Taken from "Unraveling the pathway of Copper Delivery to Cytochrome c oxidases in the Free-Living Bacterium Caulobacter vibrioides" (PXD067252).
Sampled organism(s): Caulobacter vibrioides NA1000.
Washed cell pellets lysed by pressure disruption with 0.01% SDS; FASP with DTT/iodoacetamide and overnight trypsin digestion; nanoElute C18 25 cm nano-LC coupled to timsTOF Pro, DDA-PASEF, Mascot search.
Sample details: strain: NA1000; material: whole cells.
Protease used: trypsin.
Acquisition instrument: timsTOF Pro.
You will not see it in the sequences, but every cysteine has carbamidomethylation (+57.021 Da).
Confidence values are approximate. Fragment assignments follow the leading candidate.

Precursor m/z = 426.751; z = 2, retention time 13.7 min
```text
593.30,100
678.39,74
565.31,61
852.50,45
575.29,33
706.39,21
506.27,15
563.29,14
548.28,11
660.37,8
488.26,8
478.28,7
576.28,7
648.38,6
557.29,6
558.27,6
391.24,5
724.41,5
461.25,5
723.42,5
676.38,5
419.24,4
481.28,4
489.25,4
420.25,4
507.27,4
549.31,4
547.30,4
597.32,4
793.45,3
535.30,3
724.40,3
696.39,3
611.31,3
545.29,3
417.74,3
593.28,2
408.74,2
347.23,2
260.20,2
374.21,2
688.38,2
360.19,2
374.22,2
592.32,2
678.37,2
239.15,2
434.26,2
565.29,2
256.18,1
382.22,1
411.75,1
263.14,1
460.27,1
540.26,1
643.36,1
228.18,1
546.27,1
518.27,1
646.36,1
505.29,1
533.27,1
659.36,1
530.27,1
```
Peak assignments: y2 +IK 260.20 | y3 +S 347.23 | y4 +S 434.26 | y5 +Y 597.32 | y6 +V 696.39 | b2 +RV 256.18 | b3 +Y 419.24 | b4 +S 506.27 | b5 +S 593.30 | b6 +I 706.39 | y6-H2O 678.39 | b2-NH3 239.15 | b4-H2O 488.26 | b4-NH3 489.25 | b5-H2O 575.29 | b5-NH3 576.28 | b6-H2O 688.38 | a2 228.18 | a3 391.24 | a4 478.28 | a5 565.31 | precursor-H2O^2 417.74 | precursor 852.50 | int. VY 263.14
Likeliest peptide: RVYSSIK
Assignment confidence: secure
Matched intensity: 75%; Bond coverage: 6 of 6; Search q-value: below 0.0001; Organism: Caulobacter vibrioides